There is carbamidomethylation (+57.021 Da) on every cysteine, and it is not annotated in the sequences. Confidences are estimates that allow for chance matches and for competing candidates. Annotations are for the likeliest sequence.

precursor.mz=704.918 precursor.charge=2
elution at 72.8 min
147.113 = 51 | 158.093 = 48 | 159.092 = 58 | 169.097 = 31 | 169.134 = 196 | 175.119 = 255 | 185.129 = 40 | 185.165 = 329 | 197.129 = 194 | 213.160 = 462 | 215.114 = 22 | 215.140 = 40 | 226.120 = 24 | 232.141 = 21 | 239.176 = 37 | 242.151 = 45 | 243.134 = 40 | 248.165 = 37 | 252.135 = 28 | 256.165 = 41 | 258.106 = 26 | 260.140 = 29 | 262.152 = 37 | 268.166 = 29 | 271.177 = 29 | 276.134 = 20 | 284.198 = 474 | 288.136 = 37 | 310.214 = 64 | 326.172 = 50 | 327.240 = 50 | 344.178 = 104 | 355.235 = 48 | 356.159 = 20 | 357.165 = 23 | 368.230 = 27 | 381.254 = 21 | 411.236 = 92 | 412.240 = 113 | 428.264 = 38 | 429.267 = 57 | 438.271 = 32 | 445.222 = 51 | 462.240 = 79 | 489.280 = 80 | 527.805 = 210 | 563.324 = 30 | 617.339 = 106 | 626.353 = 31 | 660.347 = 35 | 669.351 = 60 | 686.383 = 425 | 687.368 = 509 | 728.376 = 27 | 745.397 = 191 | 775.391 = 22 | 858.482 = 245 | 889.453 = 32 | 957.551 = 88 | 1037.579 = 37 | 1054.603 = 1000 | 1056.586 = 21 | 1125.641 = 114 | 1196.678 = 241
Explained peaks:
y1 +R: 175.119
y2 +S: 262.152
y5 +GAV: 489.280
y6 +Q: 617.339
y7 +Q: 745.397
y8 +L: 858.482
y9 +V: 957.551
y10 +P: 1054.603
y10++: 527.805
y11 +A: 1125.641
y11++: 563.324
y12 +A: 1196.678
b2 +VL: 213.160
b3 +A: 284.198
b4 +A: 355.235
y1-NH3: 158.093
y7-NH3: 728.376
y10-NH3: 1037.579
a2: 185.165
a4: 327.240
internal AP: 169.097
internal PV-CO: 169.134
internal LA: 185.129
internal PV: 197.129
internal LQ: 242.151
internal LAA: 256.165
internal APV: 268.166
internal PVL: 310.214
internal APVL: 381.254
internal PVLQ: 438.271
ID: VLAAPVLQQGAVSR
Estimated confidence: near certain, 99%
Formula: C62H109N19O18
Calculated monoisotopic mass: 1407.8198 Da
Share of listed intensity explained: 68%
Bonds covered: 10 of 13
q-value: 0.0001
Neutral mass: 1407.821 Da
Order not fixed by the main ion series: V1-L2, G10-V12

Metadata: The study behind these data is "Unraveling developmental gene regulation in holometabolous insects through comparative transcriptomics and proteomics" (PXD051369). Taxonomy: Bombyx mori. Sample conditions: material: whole animal; time: pupa, day 3 post-pupation; stage: pupa. Proteins were cut into peptides with trypsin. MS instrument: Orbitrap Exploris 480 | fragmentation: HCD.